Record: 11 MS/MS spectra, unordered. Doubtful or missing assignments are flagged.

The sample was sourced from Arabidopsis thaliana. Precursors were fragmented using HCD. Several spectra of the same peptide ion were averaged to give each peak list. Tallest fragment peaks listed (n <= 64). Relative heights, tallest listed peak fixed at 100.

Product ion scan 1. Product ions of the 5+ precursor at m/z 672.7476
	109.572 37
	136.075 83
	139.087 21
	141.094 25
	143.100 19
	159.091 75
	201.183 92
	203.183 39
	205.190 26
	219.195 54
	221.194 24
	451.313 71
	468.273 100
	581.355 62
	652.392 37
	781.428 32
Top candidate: (+304.21)-YLAETFGNWASFRPQYMIGSGNNK(+304.21), uncertain
Fragment assignments: y1+ at 451.31 | b1+ at 468.27 | b2+ at 581.36 | b3+ at 652.39 | b4+ at 781.43 | Y immonium at 136.08 | W immonium at 159.09

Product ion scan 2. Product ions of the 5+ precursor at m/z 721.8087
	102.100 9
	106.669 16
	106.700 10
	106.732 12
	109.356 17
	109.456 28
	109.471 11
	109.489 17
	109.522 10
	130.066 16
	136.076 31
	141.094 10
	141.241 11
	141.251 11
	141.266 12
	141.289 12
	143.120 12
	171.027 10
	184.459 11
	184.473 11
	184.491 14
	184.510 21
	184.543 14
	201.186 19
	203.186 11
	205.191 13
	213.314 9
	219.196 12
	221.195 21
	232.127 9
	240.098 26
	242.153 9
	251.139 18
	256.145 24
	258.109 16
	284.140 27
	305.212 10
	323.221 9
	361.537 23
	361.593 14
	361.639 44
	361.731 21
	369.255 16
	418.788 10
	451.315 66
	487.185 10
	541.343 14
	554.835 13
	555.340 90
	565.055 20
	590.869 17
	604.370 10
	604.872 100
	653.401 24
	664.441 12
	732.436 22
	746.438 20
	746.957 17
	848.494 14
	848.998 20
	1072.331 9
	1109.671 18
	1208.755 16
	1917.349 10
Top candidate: (+304.21)-K(+304.21)VSGEVPWFGIEQEYTLLQQNVK(+304.21), probable
PTMs: an iTRAQ 8-plex tag on the N-terminus, an iTRAQ 8-plex tag on K1 and an iTRAQ 8-plex tag on K23
Chemical formula: C145[13C]21H262N39[15N]3O46
Fragment assignments: y1+ at 451.32 | b1++ at 369.26 | b2++ at 418.79 | b5+ at 1109.67 | b5++ at 555.34 | b6+ at 1208.76 | b6++ at 604.87 | b7++ at 653.40 | b8++ at 746.44 | b10++ at 848.49 | Y immonium at 136.08 | whole tag at 305.21 | b10++ isotope at 849.00

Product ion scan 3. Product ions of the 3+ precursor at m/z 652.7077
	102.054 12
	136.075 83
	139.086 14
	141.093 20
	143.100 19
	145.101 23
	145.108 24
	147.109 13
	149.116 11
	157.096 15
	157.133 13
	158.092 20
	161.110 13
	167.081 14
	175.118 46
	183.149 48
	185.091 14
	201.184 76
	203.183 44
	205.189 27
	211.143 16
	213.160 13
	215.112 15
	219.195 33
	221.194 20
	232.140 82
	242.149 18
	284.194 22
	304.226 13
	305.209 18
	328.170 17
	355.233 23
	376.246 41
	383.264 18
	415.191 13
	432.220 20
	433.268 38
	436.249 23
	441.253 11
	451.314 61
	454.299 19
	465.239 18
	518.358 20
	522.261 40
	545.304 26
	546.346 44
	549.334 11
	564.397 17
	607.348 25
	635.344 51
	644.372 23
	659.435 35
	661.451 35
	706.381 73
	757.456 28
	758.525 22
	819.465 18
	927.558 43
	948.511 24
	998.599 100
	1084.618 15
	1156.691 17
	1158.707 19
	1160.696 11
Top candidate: (+304.21)-C(+57.02)GIAIEPSYPIK(+304.21), secure
PTMs: an iTRAQ 8-plex tag on the N-terminus, carbamidomethylation on C1 and an iTRAQ 8-plex tag on K12
Chemical formula: C75[13C]14H146N20[15N]2O24S
Fragment assignments: y1+ at 451.31 | y2+ at 564.40 | y3+ at 661.45 | y9+++ at 441.25 | b1+ at 465.24 | b2+ at 522.26 | b3+ at 635.34 | b4+ at 706.38 | b5+ at 819.47 | b6+ at 948.51 | a3+ at 607.35 | internal-GIA at 242.15 | internal-GIAI at 355.23 | E immonium at 102.05 | Y immonium at 136.08 | whole tag at 305.21

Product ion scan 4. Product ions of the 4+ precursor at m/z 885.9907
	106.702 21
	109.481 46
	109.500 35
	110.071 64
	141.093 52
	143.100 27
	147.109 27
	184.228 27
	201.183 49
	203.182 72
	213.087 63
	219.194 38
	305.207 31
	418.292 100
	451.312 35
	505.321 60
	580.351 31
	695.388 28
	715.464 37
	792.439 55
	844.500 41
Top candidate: (+304.21)-ISPIEVDAVLLTHPDVSQGVAFGVPDEK(+304.21), probable
PTMs: an iTRAQ 8-plex tag on the N-terminus and an iTRAQ 8-plex tag on K28
Chemical formula: C146[13C]14H258N38[15N]2O49
Fragment assignments: y1+ at 451.31 | y2+ at 580.35 | y3+ at 695.39 | y4+ at 792.44 | b1+ at 418.29 | b2+ at 505.32 | b4+ at 715.46 | b5+ at 844.50 | internal-PD at 213.09 | H immonium at 110.07 | whole tag at 305.21

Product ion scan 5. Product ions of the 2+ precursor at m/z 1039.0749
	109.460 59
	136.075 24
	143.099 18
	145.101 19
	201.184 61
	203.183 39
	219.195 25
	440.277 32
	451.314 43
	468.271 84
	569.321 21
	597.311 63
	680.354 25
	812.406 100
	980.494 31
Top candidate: (+304.21)-YETNPALYGELAK(+304.21), probable
PTMs: an iTRAQ 8-plex tag on the N-terminus and an iTRAQ 8-plex tag on K13
Chemical formula: C81[13C]14H149N21[15N]2O28
Fragment assignments: y1+ at 451.31 | b1+ at 468.27 | b2+ at 597.31 | b4+ at 812.41 | b6+ at 980.49 | b3-H2O+ at 680.35 | a1+ at 440.28 | a2+ at 569.32 | Y immonium at 136.08

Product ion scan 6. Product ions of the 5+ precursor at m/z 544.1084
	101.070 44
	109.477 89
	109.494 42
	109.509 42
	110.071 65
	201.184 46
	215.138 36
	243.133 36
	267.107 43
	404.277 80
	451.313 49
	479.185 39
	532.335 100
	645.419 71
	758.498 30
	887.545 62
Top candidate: (+304.21)-VQLLEIAQVPDEHVNEFK(+304.21), probable
PTMs: an iTRAQ 8-plex tag on the N-terminus and an iTRAQ 8-plex tag on K18
Chemical formula: C109[13C]14H198N30[15N]2O36
Fragment assignments: y1+ at 451.31 | b1+ at 404.28 | b2+ at 532.34 | b3+ at 645.42 | b4+ at 758.50 | b5+ at 887.55 | internal-LE-CO at 215.14 | internal-LE at 243.13 | internal-EH at 267.11 | internal-PDEH at 479.19 | Q immonium at 101.07 | H immonium at 110.07

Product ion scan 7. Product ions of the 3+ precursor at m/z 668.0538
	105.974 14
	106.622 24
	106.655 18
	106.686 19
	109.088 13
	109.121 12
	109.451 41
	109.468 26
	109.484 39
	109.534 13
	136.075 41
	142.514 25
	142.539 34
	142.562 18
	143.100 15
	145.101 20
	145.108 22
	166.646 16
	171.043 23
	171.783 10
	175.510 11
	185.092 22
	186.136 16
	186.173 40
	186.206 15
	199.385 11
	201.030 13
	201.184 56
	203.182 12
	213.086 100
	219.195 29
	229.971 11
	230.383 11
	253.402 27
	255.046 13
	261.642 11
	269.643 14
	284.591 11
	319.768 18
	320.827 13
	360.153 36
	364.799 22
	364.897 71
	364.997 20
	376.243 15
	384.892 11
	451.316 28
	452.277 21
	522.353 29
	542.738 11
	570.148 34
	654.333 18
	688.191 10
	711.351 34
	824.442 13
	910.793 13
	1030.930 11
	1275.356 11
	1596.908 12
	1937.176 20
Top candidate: (+304.21)-FSDGLIAPDFLAK(+304.21), probable
PTMs: an iTRAQ 8-plex tag on the N-terminus and an iTRAQ 8-plex tag on K13
Chemical formula: C80[13C]14H148N20[15N]2O25
Fragment assignments: y1+ at 451.32 | y2+ at 522.35 | b1+ at 452.28 | b3+ at 654.33 | b4+ at 711.35 | b5+ at 824.44

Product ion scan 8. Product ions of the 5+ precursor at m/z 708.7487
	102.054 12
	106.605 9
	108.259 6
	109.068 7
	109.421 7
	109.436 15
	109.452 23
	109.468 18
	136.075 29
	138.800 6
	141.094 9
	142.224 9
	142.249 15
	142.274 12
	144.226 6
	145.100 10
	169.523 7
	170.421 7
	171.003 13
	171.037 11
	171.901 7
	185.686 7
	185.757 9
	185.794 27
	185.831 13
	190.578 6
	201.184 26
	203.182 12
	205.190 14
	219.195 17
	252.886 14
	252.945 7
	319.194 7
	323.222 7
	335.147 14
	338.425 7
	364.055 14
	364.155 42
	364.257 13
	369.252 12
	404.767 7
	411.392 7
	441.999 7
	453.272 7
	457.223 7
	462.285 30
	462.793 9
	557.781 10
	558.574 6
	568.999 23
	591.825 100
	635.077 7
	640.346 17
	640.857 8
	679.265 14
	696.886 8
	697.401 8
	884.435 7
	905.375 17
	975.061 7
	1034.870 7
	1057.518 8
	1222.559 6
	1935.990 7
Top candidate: (+304.21)-K(+304.21)ADGSDPLEEYC(+57.02)K(+304.21)DNPETNEC(+57.02)R, probable
PTMs: an iTRAQ 8-plex tag on the N-terminus, an iTRAQ 8-plex tag on K1, carbamidomethylation on C12, an iTRAQ 8-plex tag on K13 and carbamidomethylation on C21
Chemical formula: C126[13C]21H235N40[15N]3O53S2
Fragment assignments: y2+ at 335.15 | y5+ at 679.27 | y7+ at 905.38 | b1++ at 369.25 | b2++ at 404.77 | b3++ at 462.29 | b6++ at 591.83 | b7++ at 640.35 | b8++ at 696.89 | b3-H2O++ at 453.27 | E immonium at 102.05 | Y immonium at 136.08 | b3++ isotope at 462.79 | b7++ isotope at 640.86

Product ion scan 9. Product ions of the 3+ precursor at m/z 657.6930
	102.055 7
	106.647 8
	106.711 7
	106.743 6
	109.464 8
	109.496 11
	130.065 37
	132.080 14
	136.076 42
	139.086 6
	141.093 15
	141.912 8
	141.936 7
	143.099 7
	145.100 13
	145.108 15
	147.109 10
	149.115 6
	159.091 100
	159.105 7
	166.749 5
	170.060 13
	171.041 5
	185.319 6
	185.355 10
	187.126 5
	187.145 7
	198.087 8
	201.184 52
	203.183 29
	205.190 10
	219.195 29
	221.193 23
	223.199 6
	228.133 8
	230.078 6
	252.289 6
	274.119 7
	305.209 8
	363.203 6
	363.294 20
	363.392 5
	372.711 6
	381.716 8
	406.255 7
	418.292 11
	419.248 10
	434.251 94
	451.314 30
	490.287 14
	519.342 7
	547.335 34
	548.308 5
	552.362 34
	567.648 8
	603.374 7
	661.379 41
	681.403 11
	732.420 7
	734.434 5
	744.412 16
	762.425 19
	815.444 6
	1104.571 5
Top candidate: (+304.21)-EINTLNDWETK(+304.21), secure
PTMs: an iTRAQ 8-plex tag on the N-terminus and an iTRAQ 8-plex tag on K11
Chemical formula: C73[13C]14H139N21[15N]2O28
Fragment assignments: y1+ at 451.31 | y2+ at 552.36 | y3+ at 681.40 | b1+ at 434.25 | b2+ at 547.34 | b3+ at 661.38 | b4+ at 762.43 | b7+ at 1104.57 | b4-H2O+ at 744.41 | a1+ at 406.26 | a2+ at 519.34 | a4+ at 734.43 | E immonium at 102.06 | W immonium at 159.09 | whole tag at 305.21

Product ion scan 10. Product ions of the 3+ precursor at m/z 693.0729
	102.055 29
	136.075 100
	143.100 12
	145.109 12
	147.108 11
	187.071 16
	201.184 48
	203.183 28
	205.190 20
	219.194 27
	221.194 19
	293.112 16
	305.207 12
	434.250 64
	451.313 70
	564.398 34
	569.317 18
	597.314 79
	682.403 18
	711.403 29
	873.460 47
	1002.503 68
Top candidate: (+304.21)-EYLYEILGEVIK(+304.21), secure
PTMs: an iTRAQ 8-plex tag on the N-terminus and an iTRAQ 8-plex tag on K12
Chemical formula: C84[13C]14H157N19[15N]2O27
Fragment assignments: y1+ at 451.31 | y2+ at 564.40 | b1+ at 434.25 | b2+ at 597.31 | b4+ at 873.46 | b5+ at 1002.50 | a2+ at 569.32 | a3+ at 682.40 | internal-GE at 187.07 | internal-YE at 293.11 | E immonium at 102.06 | Y immonium at 136.08 | whole tag at 305.21

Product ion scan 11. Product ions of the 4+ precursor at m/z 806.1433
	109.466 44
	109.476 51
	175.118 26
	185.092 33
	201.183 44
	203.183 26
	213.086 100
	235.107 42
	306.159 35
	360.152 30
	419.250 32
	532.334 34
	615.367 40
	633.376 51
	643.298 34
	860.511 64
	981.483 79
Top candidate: (+304.21)-GGLTLNPDFFVDFGDEPDGPALAHEMR, probable
PTMs: an iTRAQ 8-plex tag on the N-terminus
Chemical formula: C137[13C]7H213N36[15N]O45S
Fragment assignments: y1+ at 175.12 | y2+ at 306.16 | y5+ at 643.30 | y9+ at 981.48 | b2+ at 419.25 | b3+ at 532.33 | b4+ at 633.38 | b6+ at 860.51 | b4-H2O+ at 615.37 | internal-PD-CO at 185.09 | internal-PD at 213.09 | internal-PDF at 360.15